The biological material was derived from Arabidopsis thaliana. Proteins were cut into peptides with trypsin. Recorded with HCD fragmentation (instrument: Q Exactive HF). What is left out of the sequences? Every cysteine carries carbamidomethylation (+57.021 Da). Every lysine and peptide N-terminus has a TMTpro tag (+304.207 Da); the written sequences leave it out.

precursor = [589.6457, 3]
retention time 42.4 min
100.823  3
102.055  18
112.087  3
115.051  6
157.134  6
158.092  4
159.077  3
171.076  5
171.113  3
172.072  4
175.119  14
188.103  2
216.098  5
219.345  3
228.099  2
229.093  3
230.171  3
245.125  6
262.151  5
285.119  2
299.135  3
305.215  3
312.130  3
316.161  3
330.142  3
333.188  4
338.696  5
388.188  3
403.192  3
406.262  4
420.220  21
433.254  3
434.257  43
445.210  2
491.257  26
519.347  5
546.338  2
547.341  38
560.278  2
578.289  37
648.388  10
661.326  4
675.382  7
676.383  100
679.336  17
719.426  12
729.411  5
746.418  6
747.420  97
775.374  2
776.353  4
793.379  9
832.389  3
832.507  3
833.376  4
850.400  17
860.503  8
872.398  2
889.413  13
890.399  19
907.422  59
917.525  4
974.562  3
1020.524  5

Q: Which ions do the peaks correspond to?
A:
175.119: y1 +R
262.151: y2 +S
333.188: y3 +A
420.220: y4 +S
491.257: y5 +A
578.289: y6 +S
679.336: y7 +T
793.379: y8 +N
850.400: y9 +G
907.422: y10 +G
434.257: b1 +E
547.341: b2 +I
676.383: b3 +E
747.420: b4 +A
860.503: b5 +I
917.525: b6 +G
158.092: y1-NH3
245.125: y2-NH3
316.161: y3-NH3
403.192: y4-NH3
560.278: y6-H2O
661.326: y7-H2O
775.374: y8-H2O
776.353: y8-NH3
388.188: y8-H2O^2
832.389: y9-H2O
833.376: y9-NH3
889.413: y10-H2O
890.399: y10-NH3
445.210: y10-H2O^2
729.411: b4-H2O
406.262: a1
519.347: a2
648.388: a3
719.426: a4
832.507: a5
115.051: int(GG)
159.077: int(SA)
171.113: int(IG)
172.072: int(GN)
188.103: int(NT-CO)
216.098: int(NT)
229.093: int(GGN)
330.142: int(GGNT)
102.055: immonium E
112.087: immonium R-NH3
305.215: tag ion

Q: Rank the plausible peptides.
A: EIEAIGGNTSASASR - almost certain

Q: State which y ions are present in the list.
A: y1, y2, y3, y4, y5, y6, y7, y8, y9 and y10.

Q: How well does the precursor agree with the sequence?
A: The m/z calculates to 589.6450, so the error is +1.2 ppm.

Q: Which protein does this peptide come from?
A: Probable mitochondrial-processing peptidase subunit alpha-1, mitochondrial (MPPalpha1, Q9ZU25), residues 142 to 156 (shared; other genes: 4).